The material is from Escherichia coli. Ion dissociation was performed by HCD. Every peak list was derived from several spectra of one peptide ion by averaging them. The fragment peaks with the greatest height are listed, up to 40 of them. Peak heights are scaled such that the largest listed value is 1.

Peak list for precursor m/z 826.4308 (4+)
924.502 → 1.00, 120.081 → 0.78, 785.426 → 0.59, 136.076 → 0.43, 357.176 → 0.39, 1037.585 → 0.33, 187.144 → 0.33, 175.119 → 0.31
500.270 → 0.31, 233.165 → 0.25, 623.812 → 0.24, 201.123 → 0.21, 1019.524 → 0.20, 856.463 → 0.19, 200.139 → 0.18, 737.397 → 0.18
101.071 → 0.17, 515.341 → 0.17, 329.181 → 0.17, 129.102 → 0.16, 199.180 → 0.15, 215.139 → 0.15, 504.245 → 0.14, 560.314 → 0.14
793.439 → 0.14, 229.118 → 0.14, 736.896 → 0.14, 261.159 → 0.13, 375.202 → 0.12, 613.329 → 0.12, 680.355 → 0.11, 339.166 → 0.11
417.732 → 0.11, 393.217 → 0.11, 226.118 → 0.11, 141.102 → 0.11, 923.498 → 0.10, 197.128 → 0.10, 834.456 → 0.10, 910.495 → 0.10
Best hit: TLNLQDYGIAAGN[Deamidated]SANLIILPAEN[Deamidated]GFDALRR (confidence 45%); alternatively TLNLQDYGIAAGNSAN[Deamidated]LIILPAEN[Deamidated]GFDALRR (confidence 40%); alternatively anything else (confidence 15%)
The site of the modification is ambiguous.
Protein match: Cytosine deaminase (codA, P25524)
Assignments, taking the likeliest candidate: y1+ 175.119 | y4+ 515.341 | y7+ 834.456 | y7++ 417.732 | y11++ 623.812 | y12++ 680.355 | y13++ 736.896 | y14++ 793.439 | b2+ 215.139 | b3+ 329.181 | b2-H2O+ 197.128 | a2+ 187.144 | internal LQD 357.176 | immonium Q 101.071 | immonium F 120.081 | immonium Y 136.076 | y13++ isotope 737.397